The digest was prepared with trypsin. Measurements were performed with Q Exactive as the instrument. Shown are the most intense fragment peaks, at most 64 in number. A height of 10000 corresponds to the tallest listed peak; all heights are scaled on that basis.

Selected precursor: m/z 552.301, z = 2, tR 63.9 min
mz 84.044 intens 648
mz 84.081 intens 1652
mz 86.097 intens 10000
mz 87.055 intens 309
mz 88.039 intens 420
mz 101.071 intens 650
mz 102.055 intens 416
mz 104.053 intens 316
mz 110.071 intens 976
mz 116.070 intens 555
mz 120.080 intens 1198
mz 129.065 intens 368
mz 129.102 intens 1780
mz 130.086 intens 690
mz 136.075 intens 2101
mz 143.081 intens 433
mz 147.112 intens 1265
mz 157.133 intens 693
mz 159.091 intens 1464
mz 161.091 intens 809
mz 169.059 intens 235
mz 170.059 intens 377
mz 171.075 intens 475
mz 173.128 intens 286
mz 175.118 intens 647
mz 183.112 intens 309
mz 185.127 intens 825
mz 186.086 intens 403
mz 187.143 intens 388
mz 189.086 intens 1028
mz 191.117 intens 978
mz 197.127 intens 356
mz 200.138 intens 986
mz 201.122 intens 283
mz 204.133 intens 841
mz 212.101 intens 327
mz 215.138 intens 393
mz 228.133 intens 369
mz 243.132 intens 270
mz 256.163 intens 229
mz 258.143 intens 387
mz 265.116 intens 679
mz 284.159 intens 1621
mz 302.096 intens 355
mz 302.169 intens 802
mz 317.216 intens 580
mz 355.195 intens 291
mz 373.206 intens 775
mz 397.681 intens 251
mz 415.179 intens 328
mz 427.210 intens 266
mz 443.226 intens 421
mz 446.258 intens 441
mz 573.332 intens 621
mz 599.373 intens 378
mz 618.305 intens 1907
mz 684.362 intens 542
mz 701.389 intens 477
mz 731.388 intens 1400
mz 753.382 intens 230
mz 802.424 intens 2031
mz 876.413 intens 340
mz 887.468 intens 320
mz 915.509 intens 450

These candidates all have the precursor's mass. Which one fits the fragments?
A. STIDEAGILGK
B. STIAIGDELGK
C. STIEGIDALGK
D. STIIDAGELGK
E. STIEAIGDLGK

Selected: B, STIAIGDELGK. b and y ions matched in the spectrum: 7 for A, 11 for B, 7 for C, 8 for D and 7 for E.

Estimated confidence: 99%
Fragment assignments: y1 at 147.112 | y2 at 204.133 | y3 at 317.216 | y4 at 446.258 | y6 at 618.305 | y7 at 731.388 | y8 at 802.424 | y9 at 915.509 | b2 at 189.086 | b3 at 302.169 | b4 at 373.206 | y1-H2O at 129.102 | y1-NH3 at 130.086 | b2-H2O at 171.075 | b3-H2O at 284.159 | b4-H2O at 355.195 | a2 at 161.091 | internal-IA-CO at 157.133 | internal-IA at 185.127 | internal-TI-CO at 187.143 | internal-TI-H2O at 197.127 | internal-TI at 215.138 | internal-EL at 243.132 | internal-GDE at 302.096 | internal-IGDE at 415.179 | immonium E-H2O at 84.044 | immonium K-NH3 at 84.081 | immonium L/I at 86.097 | immonium D at 88.039 | immonium E at 102.055